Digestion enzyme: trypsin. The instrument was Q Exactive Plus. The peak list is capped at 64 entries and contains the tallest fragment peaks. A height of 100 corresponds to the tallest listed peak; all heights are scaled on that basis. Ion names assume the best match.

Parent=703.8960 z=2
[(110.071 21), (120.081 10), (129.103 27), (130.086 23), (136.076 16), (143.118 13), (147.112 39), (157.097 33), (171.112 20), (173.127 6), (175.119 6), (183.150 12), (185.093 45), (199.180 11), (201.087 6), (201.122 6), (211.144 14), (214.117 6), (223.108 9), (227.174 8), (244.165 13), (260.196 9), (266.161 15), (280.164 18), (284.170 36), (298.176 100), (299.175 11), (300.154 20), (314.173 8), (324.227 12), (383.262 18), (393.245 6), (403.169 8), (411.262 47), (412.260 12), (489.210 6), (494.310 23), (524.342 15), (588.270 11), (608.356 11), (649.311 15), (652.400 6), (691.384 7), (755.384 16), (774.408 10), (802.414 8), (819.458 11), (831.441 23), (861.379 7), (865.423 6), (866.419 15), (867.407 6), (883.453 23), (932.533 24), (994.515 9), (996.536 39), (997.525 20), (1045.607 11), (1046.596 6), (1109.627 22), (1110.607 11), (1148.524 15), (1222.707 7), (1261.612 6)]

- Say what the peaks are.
  147.112 = y1; 284.170 = y2; 494.310 = y4; 608.356 = y5; 755.384 = y6; 883.453 = y7; 996.536 = y8; 1109.627 = y9; 1222.707 = y10; 185.093 = b2; 298.176 = b3; 411.262 = b4; 524.342 = b5; 652.400 = b6; 129.103 = y1-18; 130.086 = y1-17; 266.161 = y2-18; 866.419 = y7-17; 932.533 = y8-64; 280.164 = b3-18; 393.245 = b4-18; 157.097 = a2; 183.150 = int. PL-28; 199.180 = int. LL-28; 211.144 = int. PL; 227.174 = int. LL; 324.227 = int. PLL; 110.071 = imm. H

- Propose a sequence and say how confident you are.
  SPLLLQM[+15.9949]NPIHK
Assignment confidence: firm, 99%

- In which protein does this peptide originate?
  Glutathione S-transferase U19 (GSTU19, Q9ZRW8), residues 41 to 52; number of other genes with the same peptide: 2.